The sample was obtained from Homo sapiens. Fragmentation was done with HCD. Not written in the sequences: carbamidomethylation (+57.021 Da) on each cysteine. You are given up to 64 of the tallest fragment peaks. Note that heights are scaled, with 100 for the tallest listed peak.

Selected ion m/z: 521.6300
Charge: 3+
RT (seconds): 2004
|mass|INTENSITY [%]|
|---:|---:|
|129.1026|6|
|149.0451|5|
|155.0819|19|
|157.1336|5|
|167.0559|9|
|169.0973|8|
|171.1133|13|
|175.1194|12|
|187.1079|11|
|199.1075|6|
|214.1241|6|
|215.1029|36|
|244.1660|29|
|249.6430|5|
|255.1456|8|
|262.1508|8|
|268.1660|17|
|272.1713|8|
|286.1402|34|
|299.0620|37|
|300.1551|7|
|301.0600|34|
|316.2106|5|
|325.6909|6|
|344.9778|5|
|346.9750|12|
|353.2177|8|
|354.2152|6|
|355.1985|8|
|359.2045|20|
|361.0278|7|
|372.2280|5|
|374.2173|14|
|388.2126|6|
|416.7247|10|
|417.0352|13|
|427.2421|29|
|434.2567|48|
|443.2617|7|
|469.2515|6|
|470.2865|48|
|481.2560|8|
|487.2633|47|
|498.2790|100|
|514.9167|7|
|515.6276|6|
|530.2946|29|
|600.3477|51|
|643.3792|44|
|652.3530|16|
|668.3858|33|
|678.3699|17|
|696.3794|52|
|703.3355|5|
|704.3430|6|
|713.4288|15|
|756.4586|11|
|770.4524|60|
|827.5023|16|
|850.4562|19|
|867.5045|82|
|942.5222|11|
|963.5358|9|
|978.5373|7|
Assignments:
b5: 498.2790
y8: 867.5045
y7: 770.4524
b7: 696.3794
y5: 600.3477
y8++: 434.2567
a5: 470.2865
y4: 487.2633
a7: 668.3858
b4: 427.2421
y3: 359.2045
b9: 850.4562
internal PG: 155.0819
b7-H2O: 678.3699
internal PGL: 268.1660
y6: 713.4288
internal GL: 171.1133
y1: 175.1194
b9-H2O++: 416.7247
b10: 963.5358
y2: 272.1713
y2-NH3: 255.1456
b5-NH3: 481.2560
internal AP: 169.0973
y4-H2O: 469.2515
b8-H2O++: 388.2126
b4++: 214.1241
internal PT: 199.1075
p-H2O+++: 515.6276
b5++: 249.6430
Leading candidate: RAAQAPTPGLLQSPR (confidence 0.99)
Mods: none
Monoisotopic mass: 1561.8689 Da
Mass error: -0.4 ppm
Matched intensity: 62%
Backbone bonds with an ion: 10 of 14
Organism: Homo sapiens